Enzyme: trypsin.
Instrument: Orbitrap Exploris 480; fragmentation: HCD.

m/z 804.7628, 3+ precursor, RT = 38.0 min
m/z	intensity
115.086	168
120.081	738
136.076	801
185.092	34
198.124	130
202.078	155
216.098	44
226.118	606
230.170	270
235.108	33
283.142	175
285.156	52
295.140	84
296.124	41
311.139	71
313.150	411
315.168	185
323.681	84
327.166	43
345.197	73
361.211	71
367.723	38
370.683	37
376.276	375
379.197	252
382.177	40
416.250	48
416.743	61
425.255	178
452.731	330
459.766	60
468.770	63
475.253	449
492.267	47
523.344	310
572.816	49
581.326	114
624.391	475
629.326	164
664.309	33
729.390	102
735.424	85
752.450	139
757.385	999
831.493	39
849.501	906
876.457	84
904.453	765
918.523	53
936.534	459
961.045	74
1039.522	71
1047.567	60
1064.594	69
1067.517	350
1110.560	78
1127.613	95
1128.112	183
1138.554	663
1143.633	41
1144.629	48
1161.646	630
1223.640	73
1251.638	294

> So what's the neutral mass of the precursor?
Computed: 2411.267 Da. Method: (m/z − 1.00728) × 3.

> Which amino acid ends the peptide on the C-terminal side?
Lysine (K)

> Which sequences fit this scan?
1. (tmt)-MNPGQFYALPQSPQTFK(tmt) [near certain]

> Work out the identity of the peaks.
m/z 120.081: imm F
m/z 136.076: imm Y
m/z 185.092: int. SP
m/z 198.124: int. PQ-28
m/z 216.098: int. QS
m/z 226.118: int. PQ
m/z 230.170: whole tag
m/z 235.108: int. YA
m/z 283.142: int. PGQ
m/z 295.140: int. PQS-18
m/z 311.139: int. FY
m/z 313.150: int. PQS
m/z 327.166: int. PQT
m/z 361.211: b1
m/z 367.723: y4-18(2+)
m/z 376.276: y1
m/z 382.177: int. FYA
m/z 416.250: y5-18(2+)
m/z 416.743: y5-17(2+)
m/z 425.255: y5(2+)
m/z 459.766: y6-18(2+)
m/z 468.770: y6(2+)
m/z 475.253: b2
m/z 523.344: y2
m/z 572.816: y8-17(2+)
m/z 581.326: y8(2+)
m/z 624.391: y3
m/z 629.326: b4
m/z 664.309: int. PGQFYA
m/z 729.390: a5
m/z 735.424: y4-17
m/z 752.450: y4
m/z 757.385: b5
m/z 831.493: y5-18
m/z 849.501: y5
m/z 876.457: a6
m/z 904.453: b6
m/z 918.523: y6-18
m/z 936.534: y6
m/z 1039.522: a7
m/z 1047.567: y7-17
m/z 1064.594: y7
m/z 1067.517: b7
m/z 1110.560: a8
m/z 1138.554: b8
m/z 1143.633: y8-18
m/z 1144.629: y8-17
m/z 1161.646: y8
m/z 1223.640: a9
m/z 1251.638: b9